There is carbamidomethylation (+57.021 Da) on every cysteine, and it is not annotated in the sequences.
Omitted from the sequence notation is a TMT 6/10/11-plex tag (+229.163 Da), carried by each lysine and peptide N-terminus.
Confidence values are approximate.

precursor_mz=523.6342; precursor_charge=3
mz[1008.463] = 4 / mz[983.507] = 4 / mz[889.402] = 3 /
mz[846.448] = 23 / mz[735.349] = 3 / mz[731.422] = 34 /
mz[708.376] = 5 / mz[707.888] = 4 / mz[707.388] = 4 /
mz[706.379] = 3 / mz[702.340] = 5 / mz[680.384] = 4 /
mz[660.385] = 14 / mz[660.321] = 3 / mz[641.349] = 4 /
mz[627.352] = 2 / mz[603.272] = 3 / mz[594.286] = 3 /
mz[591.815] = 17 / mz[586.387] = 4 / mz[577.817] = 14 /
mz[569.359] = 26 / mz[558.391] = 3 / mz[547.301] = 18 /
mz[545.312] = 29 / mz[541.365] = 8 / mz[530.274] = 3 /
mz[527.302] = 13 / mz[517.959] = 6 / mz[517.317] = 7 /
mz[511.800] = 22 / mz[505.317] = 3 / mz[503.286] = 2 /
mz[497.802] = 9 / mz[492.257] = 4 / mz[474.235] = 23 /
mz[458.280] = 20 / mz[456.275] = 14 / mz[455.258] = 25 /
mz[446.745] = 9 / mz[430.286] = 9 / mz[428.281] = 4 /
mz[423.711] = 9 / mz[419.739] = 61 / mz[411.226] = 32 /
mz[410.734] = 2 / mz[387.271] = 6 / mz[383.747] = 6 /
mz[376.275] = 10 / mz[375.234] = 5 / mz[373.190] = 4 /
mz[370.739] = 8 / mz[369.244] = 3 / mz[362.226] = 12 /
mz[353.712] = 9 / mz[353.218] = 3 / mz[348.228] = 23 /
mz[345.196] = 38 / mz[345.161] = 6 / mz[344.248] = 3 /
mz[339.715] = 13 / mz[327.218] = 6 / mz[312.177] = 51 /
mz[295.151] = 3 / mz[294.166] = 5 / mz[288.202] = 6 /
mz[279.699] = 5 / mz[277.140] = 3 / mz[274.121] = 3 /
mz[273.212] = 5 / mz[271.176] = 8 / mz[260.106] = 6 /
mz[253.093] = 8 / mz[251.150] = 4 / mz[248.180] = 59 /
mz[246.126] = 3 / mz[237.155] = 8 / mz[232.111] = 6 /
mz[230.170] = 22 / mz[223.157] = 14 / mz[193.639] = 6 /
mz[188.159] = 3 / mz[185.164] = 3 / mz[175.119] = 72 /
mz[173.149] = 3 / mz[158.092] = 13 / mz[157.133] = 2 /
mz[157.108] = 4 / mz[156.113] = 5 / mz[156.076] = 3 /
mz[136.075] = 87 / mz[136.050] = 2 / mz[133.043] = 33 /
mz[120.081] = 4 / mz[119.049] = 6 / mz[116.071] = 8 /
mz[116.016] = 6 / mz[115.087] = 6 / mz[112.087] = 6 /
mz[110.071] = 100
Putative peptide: RSLHDALCVIR (60%) or RSIHDALCVIR (35%)
The sequence fits with Ile and with Leu.
Precursor neutral mass: 1567.881 Da
What each peak is, assuming the first: immonium H = 110.071, y1 = 175.119, b5²⁺ = 419.739, y6 = 731.422, immonium C(cam) = 133.043, b5-NH3²⁺ = 411.226, b3-NH3 = 569.359, b6²⁺ = 455.258, y7 = 846.448, b7²⁺ = 511.800, whole tag = 230.170, y4 = 547.301, b8²⁺ = 591.815, int LH-CO = 223.157, y5 = 660.385, b2-NH3 = 456.275, y1-NH3 = 158.092, b4²⁺ = 362.226, b6-NH3²⁺ = 446.745, b4-NH3²⁺ = 353.712, b2²⁺ = 237.155, y2-NH3 = 271.176, int HD = 253.093, int CV-CO = 232.111, int CV = 260.106, y3 = 387.271, immonium R-NH3 = 112.087, y2 = 288.202, precursor-NH3³⁺ = 517.959, b1²⁺ = 193.639, int ALC = 345.161, y8²⁺ = 492.257, y8 = 983.507, y1-H2O = 157.108, int LH = 251.150, b9²⁺ = 641.349, int LCV = 373.190, b3 = 586.387, int LC = 274.121, y4-NH3 = 530.274, b4-H2O²⁺ = 353.218, int LC-CO = 246.126, a3 = 558.391, b7-NH3²⁺ = 503.286, b5-H2O²⁺ = 410.734

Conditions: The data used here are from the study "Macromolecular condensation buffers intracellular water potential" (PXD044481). Sample source (organism): Mus musculus. The sample: material: primary lung fibroblasts; tmt channels: control, hypoosmotic, hyperosmotic, low temperature, high temperature (duplicates) mixed in one run. enzyme=trypsin. Setup: Q Exactive, HCD.